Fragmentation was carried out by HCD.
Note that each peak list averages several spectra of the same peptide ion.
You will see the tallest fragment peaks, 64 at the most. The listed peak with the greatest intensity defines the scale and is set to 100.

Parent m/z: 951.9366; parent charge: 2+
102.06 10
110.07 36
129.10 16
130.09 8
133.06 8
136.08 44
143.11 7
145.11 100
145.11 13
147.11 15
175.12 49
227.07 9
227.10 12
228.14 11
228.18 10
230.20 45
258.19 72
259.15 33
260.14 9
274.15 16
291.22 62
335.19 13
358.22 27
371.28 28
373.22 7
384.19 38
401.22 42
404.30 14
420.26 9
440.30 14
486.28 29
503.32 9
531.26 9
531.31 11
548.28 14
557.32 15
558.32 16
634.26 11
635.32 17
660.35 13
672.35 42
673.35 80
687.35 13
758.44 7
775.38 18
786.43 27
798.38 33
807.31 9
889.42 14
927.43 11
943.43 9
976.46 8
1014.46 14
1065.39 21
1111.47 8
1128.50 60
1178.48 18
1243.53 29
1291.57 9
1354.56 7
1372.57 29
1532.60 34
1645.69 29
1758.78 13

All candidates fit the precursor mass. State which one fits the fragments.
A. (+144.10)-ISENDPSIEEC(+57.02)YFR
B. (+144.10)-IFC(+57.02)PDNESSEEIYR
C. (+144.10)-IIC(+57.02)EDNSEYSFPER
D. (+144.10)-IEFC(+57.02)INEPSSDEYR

Option C. b and y ions with a match: 3 for A, 3 for B, 19 for C and 3 for D.

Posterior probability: 99%
Marked peaks: intact tag = 145.11; b1 = 258.19; y9 = 1128.50; y1 = 175.12; a1 = 230.20; Imm-Y = 136.08; y3 = 401.22; y3-NH3 = 384.19; y12 = 1532.60; y6 = 798.38; y11 = 1372.57; y10 = 1243.53; y13 = 1645.69; b2 = 371.28; b5 = 775.38; y5 = 635.32; y8 = 1014.46; y4 = 548.28; b6 = 889.42; b4 = 660.35; internal-PE = 227.10; y7 = 927.43; b3 = 531.31; Imm-E = 102.06; a3 = 503.32; prec-NH3++ = 943.43; y4-NH3 = 531.26; y9-NH3 = 1111.47; b7 = 976.46; y11-H2O = 1354.56